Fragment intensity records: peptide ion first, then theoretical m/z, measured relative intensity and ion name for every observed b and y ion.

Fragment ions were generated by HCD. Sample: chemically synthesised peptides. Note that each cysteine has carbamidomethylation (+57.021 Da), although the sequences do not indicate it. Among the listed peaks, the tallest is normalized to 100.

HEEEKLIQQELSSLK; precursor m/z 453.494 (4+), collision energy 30
[147.113]=40 (y1)
[217.634]=2 (y4++)
[260.197]=19 (y2)
[267.109]=14 (b2)
[347.229]=23 (y3)
[383.690]=13 (b6++)
[396.151]=7 (b3)
[434.261]=100 (y4)
[440.232]=44 (b7++)
[504.261]=15 (b8++)
[525.194]=9 (b4)
[547.345]=65 (y5)
[568.291]=11 (b9++)
[632.812]=6 (b10++)
[653.289]=11 (b5)
[676.388]=19 (y6)
[766.373]=7 (b6)
[879.457]=2 (b7)

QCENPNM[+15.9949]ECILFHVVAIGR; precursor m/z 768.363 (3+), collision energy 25
[175.119]=2 (y1)
[232.140]=4 (y2)
[289.096]=12 (b2)
[345.224]=2 (y3)
[376.232]=8 (y7++)
[416.262]=5 (y4)
[418.139]=7 (b3)
[449.767]=4 (y8++)
[506.309]=5 (y9++)
[515.330]=12 (y5)
[532.182]=7 (b4)
[562.851]=1 (y10++)
[614.398]=7 (y6)
[642.866]=9 (y11++)
[707.387]=9 (y12++)
[751.457]=9 (y7)
[780.905]=13 (y13++)
[837.926]=9 (y14++)
[886.453]=100 (y15++)
[898.526]=8 (y8)
[943.474]=22 (y16++)
[1007.995]=20 (y17++)
[1011.610]=5 (y9)

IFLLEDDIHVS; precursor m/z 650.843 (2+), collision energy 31
[205.118]=1 (y2)
[261.160]=100 (b2)
[342.177]=34 (y3)
[374.244]=30 (b3)
[455.261]=10 (y4)
[464.225]=2 (y8++)
[487.328]=2 (b4)
[520.767]=2 (y9++)
[570.288]=5 (y5)
[594.301]=1 (y10++)
[685.315]=13 (y6)
[814.358]=34 (y7)
[846.424]=2 (b7)
[927.442]=40 (y8)
[1040.526]=36 (y9)
[1187.594]=7 (y10)

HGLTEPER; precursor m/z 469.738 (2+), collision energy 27
[175.119]=18 (y1)
[195.088]=46 (b2)
[308.172]=10 (b3)
[401.209]=28 (y7++)
[401.214]=28 (y3)
[409.219]=5 (b4)
[530.257]=10 (y4)
[538.262]=17 (b5)
[631.305]=29 (y5)
[744.389]=43 (y6)
[764.357]=8 (b7)
[801.410]=100 (y7)